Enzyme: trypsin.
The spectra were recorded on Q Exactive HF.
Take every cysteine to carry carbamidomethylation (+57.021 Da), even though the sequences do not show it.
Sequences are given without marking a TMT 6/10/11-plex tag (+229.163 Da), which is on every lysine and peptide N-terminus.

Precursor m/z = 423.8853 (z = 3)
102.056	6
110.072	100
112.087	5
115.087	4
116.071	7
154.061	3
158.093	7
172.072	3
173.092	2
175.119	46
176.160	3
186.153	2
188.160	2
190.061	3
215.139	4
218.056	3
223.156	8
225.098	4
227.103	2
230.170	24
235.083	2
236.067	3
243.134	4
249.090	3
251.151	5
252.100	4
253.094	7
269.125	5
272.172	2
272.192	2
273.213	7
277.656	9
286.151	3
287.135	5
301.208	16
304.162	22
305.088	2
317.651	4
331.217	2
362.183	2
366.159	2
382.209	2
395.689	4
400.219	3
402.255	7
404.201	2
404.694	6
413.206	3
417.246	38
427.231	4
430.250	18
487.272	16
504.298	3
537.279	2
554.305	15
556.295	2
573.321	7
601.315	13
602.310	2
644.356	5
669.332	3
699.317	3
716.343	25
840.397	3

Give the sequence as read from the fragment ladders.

The neutral mass is 1268.634 Da for the 3+ precursor at m/z 423.8853.

y series | from C-terminus | start H2O + H+ (19.018):
y1 175.119: +156.101 = R
y2 304.162: +129.043 = E
y3 417.246: +113.084 = L/I
y4 554.305: +137.059 = H
y5 669.332: +115.027 = D
y7 840.397: +171.065 = tentatively G + N, order unknown
Delta mass, final y ion to intact peptide (MH+): 429.24 = tentatively A + E, after taking off the terminal +229.16, order unknown

b series (read from the N-terminus; start 1.007, a proton):
b1 301.208: +300.201 = A with the terminal +229.16
b2 430.250: +129.042 = E
b3 487.272: +57.022 = G
b4 601.315: +114.043 = N
b5 716.343: +115.028 = D

The matching peptide is AEGNDHIER; 1268.631 Da is its calculated mass. These steps cannot tell L from I.

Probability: 0.99
Fragment matches: 110.072 -> imm H, 175.119 -> y1+, 417.246 -> y3+, 716.343 -> b5+, 230.170 -> whole tag, 304.162 -> y2+, 430.250 -> b2+, 301.208 -> b1+, 487.272 -> b3+, 554.305 -> y4+, 601.315 -> b4+, 277.656 -> y4++, 223.156 -> internal-HI-CO, 158.093 -> y1-NH3+, 273.213 -> a1+, 402.255 -> a2+, 253.094 -> internal-DH, 573.321 -> a4+, 102.056 -> imm E, 287.135 -> y2-NH3+, 112.087 -> imm R-NH3, 251.151 -> internal-HI, 243.134 -> internal-IE, 215.139 -> internal-IE-CO, 225.098 -> internal-DH-CO, 172.072 -> internal-GN, 699.317 -> b5-NH3+, 400.219 -> y3-NH3+, 669.332 -> y5+, 286.151 -> y2-H2O+, 840.397 -> y7+, 537.279 -> y4-NH3+